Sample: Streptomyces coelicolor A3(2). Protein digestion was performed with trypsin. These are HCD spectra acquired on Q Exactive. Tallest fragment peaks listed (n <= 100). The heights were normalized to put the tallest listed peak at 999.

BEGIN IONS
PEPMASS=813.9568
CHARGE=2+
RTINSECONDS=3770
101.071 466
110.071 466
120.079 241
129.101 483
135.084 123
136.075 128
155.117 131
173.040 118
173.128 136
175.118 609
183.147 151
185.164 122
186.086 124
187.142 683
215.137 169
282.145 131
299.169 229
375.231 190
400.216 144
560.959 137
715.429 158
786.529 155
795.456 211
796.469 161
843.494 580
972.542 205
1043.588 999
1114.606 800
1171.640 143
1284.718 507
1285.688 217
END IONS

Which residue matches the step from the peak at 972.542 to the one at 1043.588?
The peaks are 71.046 apart, matching alanine (A) with residue mass 71.037.

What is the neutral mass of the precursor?
The expression (m/z − 1.00728) × 2 evaluates to 1625.899 Da.

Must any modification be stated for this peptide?
No reportable modification.

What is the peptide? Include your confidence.
TLQGLAAEQQLVLSR
Probability correct: 99%

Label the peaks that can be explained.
[(101.07, "Q immonium"), (175.12, "y(1)"), (186.09, "int QG"), (187.14, "a(2)"), (215.14, "b(2)"), (299.17, "int LQG"), (375.23, "y(3)"), (400.22, "b(4)"), (843.49, "y(7)"), (972.54, "y(8)"), (1043.59, "y(9)"), (1114.61, "y(10)"), (1284.72, "y(12)")]

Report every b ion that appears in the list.
b2 and b4.

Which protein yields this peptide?
histidine kinase (cvnA13, Q9ADJ6), residues 77 to 91.

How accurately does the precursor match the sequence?
Expected m/z 813.9623; deviation -6.8 ppm.

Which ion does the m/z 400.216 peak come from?
The ion b(4) gives the peak at m/z 400.216; it corresponds to the first 4 residues (TLQG), charge 1+.